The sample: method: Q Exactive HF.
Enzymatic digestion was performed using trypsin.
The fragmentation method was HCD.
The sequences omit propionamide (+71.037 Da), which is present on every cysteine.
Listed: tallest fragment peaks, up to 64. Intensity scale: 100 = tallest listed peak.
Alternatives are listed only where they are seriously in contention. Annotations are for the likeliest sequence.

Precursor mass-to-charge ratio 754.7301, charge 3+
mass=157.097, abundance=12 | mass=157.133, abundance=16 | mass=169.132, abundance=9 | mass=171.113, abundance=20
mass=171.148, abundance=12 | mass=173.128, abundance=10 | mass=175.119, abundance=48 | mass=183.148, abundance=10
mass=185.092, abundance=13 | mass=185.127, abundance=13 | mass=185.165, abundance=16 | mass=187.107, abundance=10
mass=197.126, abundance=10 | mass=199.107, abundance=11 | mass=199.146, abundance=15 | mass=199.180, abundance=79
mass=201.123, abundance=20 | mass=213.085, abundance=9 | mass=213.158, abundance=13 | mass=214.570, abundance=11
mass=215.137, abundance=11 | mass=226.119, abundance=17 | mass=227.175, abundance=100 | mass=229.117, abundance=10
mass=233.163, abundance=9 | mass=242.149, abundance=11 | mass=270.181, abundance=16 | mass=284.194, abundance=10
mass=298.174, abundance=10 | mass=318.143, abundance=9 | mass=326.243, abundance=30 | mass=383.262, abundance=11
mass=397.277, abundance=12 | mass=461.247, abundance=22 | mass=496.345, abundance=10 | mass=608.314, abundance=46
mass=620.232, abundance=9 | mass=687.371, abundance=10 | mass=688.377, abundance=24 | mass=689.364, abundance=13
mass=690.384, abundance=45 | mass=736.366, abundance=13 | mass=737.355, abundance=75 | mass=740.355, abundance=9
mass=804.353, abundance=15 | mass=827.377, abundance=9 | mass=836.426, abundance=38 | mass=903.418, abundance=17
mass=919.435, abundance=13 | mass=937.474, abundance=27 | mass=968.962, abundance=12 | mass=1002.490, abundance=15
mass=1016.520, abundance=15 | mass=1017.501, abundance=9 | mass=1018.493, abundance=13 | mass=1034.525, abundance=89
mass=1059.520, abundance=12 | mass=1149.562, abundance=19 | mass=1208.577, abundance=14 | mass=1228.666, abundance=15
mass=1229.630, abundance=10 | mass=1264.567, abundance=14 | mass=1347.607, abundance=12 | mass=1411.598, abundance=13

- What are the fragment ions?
  b2	227.175
y9	1034.525
a2	199.180
y6	737.355
y1	175.119
y7	836.426
b3	326.243
y8	937.474
VA internal	171.113
TV internal	201.123
y10	1149.562
LV-CO internal	185.165
AI-CO internal	157.133
VVA internal	270.181
VV internal	199.146
b11	1228.666
y9-H2O	1016.520
y11	1264.567
y16++	919.435
y18++	1018.493
LV internal	213.158
DP-CO internal	185.092
y12	1411.598
AI internal	185.127
VV-CO internal	171.148
y17++	968.962
y12-CH4SO	1347.607
LVVA internal	383.262
PT internal	199.107
PTV internal	298.174
TV-CO internal	173.128
b5	496.345
VAI internal	284.194
y9-NH3	1017.501
y14++	827.377
DP internal	213.085

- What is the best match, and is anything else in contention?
  1. ILVVAINKM(+15.99)DDPTVAFSQER | 99%

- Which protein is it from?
  Tr-type G domain-containing protein (PANT1444_LOCUS1287, A0A7S0DXT8, Phaeocystis antarctica), residues 189 to 208.

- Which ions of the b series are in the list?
  b2, b3, b5 and b11.